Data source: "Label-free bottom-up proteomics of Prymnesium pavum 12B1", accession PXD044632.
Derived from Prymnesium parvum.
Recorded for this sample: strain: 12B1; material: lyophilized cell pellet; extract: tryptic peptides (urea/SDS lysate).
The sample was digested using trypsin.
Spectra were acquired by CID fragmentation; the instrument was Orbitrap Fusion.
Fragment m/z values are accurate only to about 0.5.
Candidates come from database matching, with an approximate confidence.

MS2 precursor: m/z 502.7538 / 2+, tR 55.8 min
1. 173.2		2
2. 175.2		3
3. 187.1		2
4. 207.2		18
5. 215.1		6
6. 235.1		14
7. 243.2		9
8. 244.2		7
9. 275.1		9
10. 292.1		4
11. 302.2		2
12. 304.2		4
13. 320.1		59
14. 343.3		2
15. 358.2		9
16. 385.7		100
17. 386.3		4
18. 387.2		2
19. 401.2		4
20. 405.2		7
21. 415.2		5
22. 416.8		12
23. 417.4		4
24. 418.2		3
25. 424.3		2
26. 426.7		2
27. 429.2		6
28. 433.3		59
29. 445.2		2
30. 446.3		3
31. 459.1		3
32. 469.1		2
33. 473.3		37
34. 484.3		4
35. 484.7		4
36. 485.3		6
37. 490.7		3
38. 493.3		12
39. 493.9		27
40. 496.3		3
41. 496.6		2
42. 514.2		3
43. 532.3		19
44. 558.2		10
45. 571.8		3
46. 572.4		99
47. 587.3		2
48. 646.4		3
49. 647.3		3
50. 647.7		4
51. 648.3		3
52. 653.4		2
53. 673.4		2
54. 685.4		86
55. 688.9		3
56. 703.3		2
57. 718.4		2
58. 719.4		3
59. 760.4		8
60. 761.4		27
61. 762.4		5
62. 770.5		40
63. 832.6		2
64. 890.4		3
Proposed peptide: DGFIVDNPK
ID confidence: 0.99
Also possible: n/a
Chemical formula: C45H69N11O15
Precursor error: -4.4 ppm
Share of listed intensity explained: 58%
Backbone bonds with an ion: 6 of 8
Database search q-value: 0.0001
Observed mass: 1003.493 Da
Marked peaks:
1. 173.2		2 b2
2. 175.2		3 unassigned
3. 187.1		2 unassigned
4. 207.2		18 unassigned
5. 215.1		6 unassigned
6. 235.1		14 unassigned
7. 243.2		9 unassigned
8. 244.2		7 y2
9. 275.1		9 unassigned
10. 292.1		4 a3
11. 302.2		2 b3-18
12. 304.2		4 unassigned
13. 320.1		59 b3
14. 343.3		2 y6(2+)
15. 358.2		9 y3
16. 385.7		100 unassigned
17. 386.3		4 unassigned
18. 387.2		2 unassigned
19. 401.2		4 unassigned
20. 405.2		7 unassigned
21. 415.2		5 b4-18
22. 416.8		12 y7(2+)
23. 417.4		4 unassigned
24. 418.2		3 unassigned
25. 424.3		2 unassigned
26. 426.7		2 unassigned
27. 429.2		6 unassigned
28. 433.3		59 b4
29. 445.2		2 unassigned
30. 446.3		3 unassigned
31. 459.1		3 unassigned
32. 469.1		2 unassigned
33. 473.3		37 y4
34. 484.3		4 unassigned
35. 484.7		4 unassigned
36. 485.3		6 unassigned
37. 490.7		3 unassigned
38. 493.3		12 unassigned
39. 493.9		27 p-18(2+)
40. 496.3		3 unassigned
41. 496.6		2 unassigned
42. 514.2		3 unassigned
43. 532.3		19 b5
44. 558.2		10 unassigned
45. 571.8		3 unassigned
46. 572.4		99 y5
47. 587.3		2 unassigned
48. 646.4		3 unassigned
49. 647.3		3 b6
50. 647.7		4 unassigned
51. 648.3		3 unassigned
52. 653.4		2 unassigned
53. 673.4		2 unassigned
54. 685.4		86 y6
55. 688.9		3 unassigned
56. 703.3		2 unassigned
57. 718.4		2 unassigned
58. 719.4		3 unassigned
59. 760.4		8 unassigned
60. 761.4		27 b7
61. 762.4		5 b7 13C
62. 770.5		40 unassigned
63. 832.6		2 y7
64. 890.4		3 unassigned